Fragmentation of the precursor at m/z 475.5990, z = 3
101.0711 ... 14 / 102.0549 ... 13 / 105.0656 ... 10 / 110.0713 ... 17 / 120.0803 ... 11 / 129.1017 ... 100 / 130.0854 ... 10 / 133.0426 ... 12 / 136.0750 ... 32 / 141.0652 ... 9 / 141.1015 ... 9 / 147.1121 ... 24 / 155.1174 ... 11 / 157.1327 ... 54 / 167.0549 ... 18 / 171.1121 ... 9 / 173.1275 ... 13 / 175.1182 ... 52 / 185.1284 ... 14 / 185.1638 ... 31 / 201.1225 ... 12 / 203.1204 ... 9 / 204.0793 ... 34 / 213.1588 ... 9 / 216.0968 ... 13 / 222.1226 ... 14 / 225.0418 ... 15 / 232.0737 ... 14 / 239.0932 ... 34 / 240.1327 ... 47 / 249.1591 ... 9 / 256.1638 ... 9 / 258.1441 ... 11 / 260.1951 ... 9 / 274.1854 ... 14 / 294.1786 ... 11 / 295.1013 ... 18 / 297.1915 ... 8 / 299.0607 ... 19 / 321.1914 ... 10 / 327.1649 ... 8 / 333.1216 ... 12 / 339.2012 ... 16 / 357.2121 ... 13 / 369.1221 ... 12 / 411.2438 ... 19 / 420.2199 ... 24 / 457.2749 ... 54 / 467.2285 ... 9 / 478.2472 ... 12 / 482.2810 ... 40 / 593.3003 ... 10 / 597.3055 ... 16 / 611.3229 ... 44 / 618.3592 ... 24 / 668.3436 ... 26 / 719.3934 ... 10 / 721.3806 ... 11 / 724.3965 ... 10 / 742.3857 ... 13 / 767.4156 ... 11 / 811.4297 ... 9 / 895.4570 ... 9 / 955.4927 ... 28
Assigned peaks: 175.1182 -> y1 | 274.1854 -> y2 | 411.2438 -> y3 | 482.2810 -> y4 | 611.3229 -> y5 | 724.3965 -> y6 | 811.4297 -> y7 | 955.4927 -> y9 | 478.2472 -> y9^2 | 258.1441 -> b2 | 357.2121 -> b3 | 240.1327 -> b2-18 | 339.2012 -> b3-18 | 102.0549 -> a1 | 110.0713 -> imm. H
Top hit: EKVIGSSLEAHVR
Assignment confidence: 0.99
Mods: none
Calculated mass: 1423.7783 Da
Precursor mass error: -2.2 ppm
Share of listed intensity explained: 28%
Bonds covered: 10 of 12
Source protein: Isoleucine--tRNA ligase (ileS, A0A0K2G8W7)
Organism: Nitrospira moscoviensis
Order not fixed by the main ion series: E1-K2, G5-S6

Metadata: organism=Nitrospira moscoviensis. Conditions of this sample: run type: fraction series; strain: M-1; genome: NZ_CP011801.1; material: cells; medium: NOB mineral salts medium with nitrite; setting: membrane bioreactor, steady state; extract: soluble protein fraction, high pH reversed-phase fractionated; fraction: high pH fraction 3. The proteins were cleaved with trypsin. Spectra from Q Exactive.